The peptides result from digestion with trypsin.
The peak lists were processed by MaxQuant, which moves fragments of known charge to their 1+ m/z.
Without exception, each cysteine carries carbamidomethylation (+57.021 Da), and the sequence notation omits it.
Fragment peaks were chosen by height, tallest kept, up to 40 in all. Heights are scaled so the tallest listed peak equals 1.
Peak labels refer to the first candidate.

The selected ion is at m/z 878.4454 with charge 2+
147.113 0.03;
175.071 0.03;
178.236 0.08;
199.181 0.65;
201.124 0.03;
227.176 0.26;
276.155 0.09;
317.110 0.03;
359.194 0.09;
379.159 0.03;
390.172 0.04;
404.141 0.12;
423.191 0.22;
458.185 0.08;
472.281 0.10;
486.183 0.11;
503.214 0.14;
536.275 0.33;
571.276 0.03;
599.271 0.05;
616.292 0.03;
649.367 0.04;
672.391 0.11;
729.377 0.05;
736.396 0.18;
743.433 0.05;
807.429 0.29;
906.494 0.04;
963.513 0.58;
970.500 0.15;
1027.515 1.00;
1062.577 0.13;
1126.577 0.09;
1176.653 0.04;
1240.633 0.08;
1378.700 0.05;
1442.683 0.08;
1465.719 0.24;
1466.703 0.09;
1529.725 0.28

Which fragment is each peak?
147.113 (y1 +K); 276.155 (y2 +E); 423.191 (y3 +M[Oxidation]); 536.275 (y4 +L); 736.396 (y6 +SI); 807.429 (y7 +A); 970.500 (y8 +Y); 1027.515 (y9 +G); 1126.577 (y10 +V); 1240.633 (y11 +N); 1442.683 (y13 +SD); 1529.725 (y14 +S); 227.176 (b2 +LI); 729.377 (b7); 359.194 (y3-CH4SO); 472.281 (y4-CH4SO); 672.391 (y6-CH4SO); 743.433 (y7-CH4SO); 906.494 (y8-CH4SO); 963.513 (y9-CH4SO); 1062.577 (y10-CH4SO); 1465.719 (y14-CH4SO); 199.181 (a2); 175.071 (internal SS); 201.124 (internal IS); 317.110 (internal SDN); 379.159 (internal GYAS); 390.172 (internal LM[Oxidation]E); 404.141 (internal SSDN)

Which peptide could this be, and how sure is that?
LISSDNVGYASILM[Oxidation]EK (prob. 0.99)

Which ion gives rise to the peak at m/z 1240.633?
The signal at m/z 1240.633 is annotated y11: the last 11 residues (NVGYASILMEK), charge 1+.

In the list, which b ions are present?
b2 and b7.

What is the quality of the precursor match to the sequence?
Since the calculated m/z is 878.4453, the error works out to +0.1 ppm.

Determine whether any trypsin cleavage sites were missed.
Missed cleavages: none.